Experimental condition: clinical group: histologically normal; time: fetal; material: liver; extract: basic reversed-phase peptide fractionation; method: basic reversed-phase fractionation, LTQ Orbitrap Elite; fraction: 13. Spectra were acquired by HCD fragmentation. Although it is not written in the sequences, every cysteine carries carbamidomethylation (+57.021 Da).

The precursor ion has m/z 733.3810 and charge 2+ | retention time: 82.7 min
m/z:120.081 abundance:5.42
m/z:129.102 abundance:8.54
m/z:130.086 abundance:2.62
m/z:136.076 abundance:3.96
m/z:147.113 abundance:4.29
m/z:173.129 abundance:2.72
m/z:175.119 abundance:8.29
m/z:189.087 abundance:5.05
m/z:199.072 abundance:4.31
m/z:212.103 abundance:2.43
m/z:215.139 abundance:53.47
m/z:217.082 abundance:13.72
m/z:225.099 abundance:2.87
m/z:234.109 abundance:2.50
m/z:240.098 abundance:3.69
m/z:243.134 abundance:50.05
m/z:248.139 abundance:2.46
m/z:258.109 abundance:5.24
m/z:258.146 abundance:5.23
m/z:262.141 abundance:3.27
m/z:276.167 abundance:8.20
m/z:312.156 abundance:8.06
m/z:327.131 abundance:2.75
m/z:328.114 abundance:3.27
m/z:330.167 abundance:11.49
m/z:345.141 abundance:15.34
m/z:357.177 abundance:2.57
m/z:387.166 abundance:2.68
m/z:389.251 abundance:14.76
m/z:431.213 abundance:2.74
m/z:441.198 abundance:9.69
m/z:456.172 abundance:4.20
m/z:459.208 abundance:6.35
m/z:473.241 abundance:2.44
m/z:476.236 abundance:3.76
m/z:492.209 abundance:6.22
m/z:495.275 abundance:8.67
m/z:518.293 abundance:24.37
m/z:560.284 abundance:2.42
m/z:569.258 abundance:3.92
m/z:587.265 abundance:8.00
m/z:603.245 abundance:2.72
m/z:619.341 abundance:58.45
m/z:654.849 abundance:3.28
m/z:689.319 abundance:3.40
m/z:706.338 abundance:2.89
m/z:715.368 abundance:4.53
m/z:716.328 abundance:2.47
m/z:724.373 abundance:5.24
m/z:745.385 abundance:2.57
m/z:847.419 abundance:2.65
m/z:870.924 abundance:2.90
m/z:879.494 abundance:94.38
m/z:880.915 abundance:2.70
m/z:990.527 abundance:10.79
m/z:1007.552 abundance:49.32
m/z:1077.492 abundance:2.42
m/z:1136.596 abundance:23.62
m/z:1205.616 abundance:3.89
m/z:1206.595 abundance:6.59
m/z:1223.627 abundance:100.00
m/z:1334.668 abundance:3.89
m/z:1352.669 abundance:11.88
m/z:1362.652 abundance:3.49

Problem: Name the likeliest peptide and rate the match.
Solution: LESEQFLTELTR (99%)

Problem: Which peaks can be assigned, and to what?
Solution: 120.081 is F immonium, 175.119 is y1+, 189.087 is int ES-CO, 199.072 is int ES-H2O, 215.139 is a2+, 217.082 is int ES, 240.098 is int EQ-H2O, 243.134 is b2+, 258.109 is int EQ, 276.167 is y2+, 312.156 is b3-H2O+, 327.131 is int SEQ-H2O, 330.167 is b3+, 345.141 is int SEQ, 389.251 is y3+, 431.213 is a4+, 441.198 is b4-H2O+, 459.208 is b4+, 492.209 is int SEQF, 495.275 is y8-H2O++, 518.293 is y4+, 560.284 is y9-NH3++, 569.258 is b5-H2O+, 587.265 is b5+, 619.341 is y5+, 716.328 is b6-H2O+, 724.373 is p-H2O++, 847.419 is b7+, 879.494 is y7+, 990.527 is y8-NH3+, 1007.552 is y8+, 1136.596 is y9+, 1205.616 is y10-H2O+, 1206.595 is y10-NH3+, 1223.627 is y10+, 1334.668 is y11-H2O+, 1352.669 is y11+

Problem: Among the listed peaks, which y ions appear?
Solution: y1, y2, y3, y4, y5, y7, y8, y9, y10 and y11.

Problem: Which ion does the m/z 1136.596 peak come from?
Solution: The identity of the m/z 1136.596 peak is y9+: the last 9 residues (EQFLTELTR), charge 1+.

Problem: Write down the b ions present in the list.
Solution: b2, b3, b4, b5 and b7.

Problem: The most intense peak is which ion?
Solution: m/z 1223.627 is labelled y10+, which refers to the last 10 residues (SEQFLTELTR), charge 1+.